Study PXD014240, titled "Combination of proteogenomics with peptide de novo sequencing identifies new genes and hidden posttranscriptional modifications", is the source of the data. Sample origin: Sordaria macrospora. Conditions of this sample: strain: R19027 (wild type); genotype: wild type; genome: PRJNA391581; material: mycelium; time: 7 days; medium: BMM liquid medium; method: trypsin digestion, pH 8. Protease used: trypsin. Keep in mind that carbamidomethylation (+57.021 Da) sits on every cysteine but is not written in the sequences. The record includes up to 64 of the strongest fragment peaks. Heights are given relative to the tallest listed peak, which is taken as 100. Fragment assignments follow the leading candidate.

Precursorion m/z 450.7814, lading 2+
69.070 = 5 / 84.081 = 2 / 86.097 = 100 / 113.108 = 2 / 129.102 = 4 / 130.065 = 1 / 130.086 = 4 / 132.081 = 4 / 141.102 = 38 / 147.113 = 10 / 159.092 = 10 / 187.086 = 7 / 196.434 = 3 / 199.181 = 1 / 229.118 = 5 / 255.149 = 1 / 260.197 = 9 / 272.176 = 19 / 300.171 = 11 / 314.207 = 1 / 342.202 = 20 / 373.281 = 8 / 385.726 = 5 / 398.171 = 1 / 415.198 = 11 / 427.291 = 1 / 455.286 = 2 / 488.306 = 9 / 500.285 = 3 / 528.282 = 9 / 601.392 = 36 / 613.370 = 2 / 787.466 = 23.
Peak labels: 86.10 is Imm-L/I; 601.39 is y5; 787.47 is y6; 342.20 is internal-LDL; 272.18 is a2; 300.17 is b2; 415.20 is internal-WLD; 147.11 is y1; 159.09 is Imm-W; 260.20 is y2; 528.28 is b4; 488.31 is y4; 373.28 is y3; 385.73 is y6-17^2; 229.12 is internal-LD; 129.10 is y1-18; 130.09 is y1-17; 500.29 is a4; 455.29 is internal-LDLI; 84.08 is Imm-K-17
Possible identities:
1. IWLDLIK, 99%
Formula: C45H73N9O10
Precursor mass error: +0.2 ppm
Explained intensity: 82%
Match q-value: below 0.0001
Source protein: Glycosyl transferase CAP10 domain-containing protein (SMACR_03554, A0A8S9A2T6)
Protein's organism: Sordaria macrospora
Neutral mass: 899.548 Da
Residues whose order the peaks leave open: none